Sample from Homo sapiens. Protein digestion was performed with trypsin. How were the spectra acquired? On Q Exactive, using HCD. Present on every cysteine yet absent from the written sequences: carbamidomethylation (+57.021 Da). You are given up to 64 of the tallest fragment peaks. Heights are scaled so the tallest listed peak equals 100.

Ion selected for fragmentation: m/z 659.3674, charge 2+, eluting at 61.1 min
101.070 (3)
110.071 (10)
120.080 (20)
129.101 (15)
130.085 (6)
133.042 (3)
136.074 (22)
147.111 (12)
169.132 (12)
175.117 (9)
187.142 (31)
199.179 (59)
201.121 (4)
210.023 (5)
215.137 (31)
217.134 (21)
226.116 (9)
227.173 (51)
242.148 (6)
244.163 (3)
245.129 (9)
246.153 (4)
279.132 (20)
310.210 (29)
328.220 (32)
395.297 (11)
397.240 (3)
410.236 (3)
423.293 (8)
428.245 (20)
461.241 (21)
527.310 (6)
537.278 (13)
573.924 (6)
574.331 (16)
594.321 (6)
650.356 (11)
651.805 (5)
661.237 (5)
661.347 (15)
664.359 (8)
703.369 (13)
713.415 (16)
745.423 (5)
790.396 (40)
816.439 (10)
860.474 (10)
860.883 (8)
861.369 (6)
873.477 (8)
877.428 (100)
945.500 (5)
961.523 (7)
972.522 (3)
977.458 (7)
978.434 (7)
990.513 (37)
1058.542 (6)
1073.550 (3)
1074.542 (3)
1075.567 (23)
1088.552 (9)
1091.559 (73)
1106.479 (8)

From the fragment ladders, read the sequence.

The 2+ precursor at m/z 659.3674 corresponds to a neutral mass of 1316.720 Da.

The y series is read from the C-terminus and starts from water plus a proton (19.018):
y1 175.117: +156.099 = R
y2 246.153: +71.036 = A
y4 461.241: +215.088 = a gap that could be N + T, or Q + S
y5 574.331: +113.090 = L/I
y6 703.369: +129.038 = E
y7 790.396: +87.027 = S
y8 877.428: +87.032 = S
y9 990.513: +113.085 = L/I
y10 1091.559: +101.046 = T
From the end of the y ladder to the whole peptide (MH+): 226.17 = possibly L/I + L/I

For the b series, read from the N-terminus and start from a proton (1.007):
b2 227.173: +226.166 = possibly L/I + L/I
b3 328.220: +101.047 = T

What the steps support is [226.166 Da]TLSSEL[215.088 Da]AR; they leave the rest open. Mass does not tell L from I, so L stands for either.

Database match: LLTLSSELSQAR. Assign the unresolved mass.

The gap of 226.166 is LL, calculated 226.168.
The gap of 215.088 is SQ, calculated 215.091.
The peptide's calculated mass is 1316.730 Da.

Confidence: confident, 99%
Annotated peaks:
y1+	175.12
y2+	246.15
y4+	461.24
y5+	574.33
y6+	703.37
y7+	790.40
y8+	877.43
y9+	990.51
y10+	1091.56
b2+	227.17
b3+	328.22
y10-H2O+	1073.55
y10-NH3+	1074.54
y10-H2O++	537.28
b3-H2O+	310.21
b4-H2O+	423.29
a2+	199.18
prec-H2O++	650.36
int. LT-CO	187.14
int. LS	201.12
int. LT	215.14
imm Q	101.07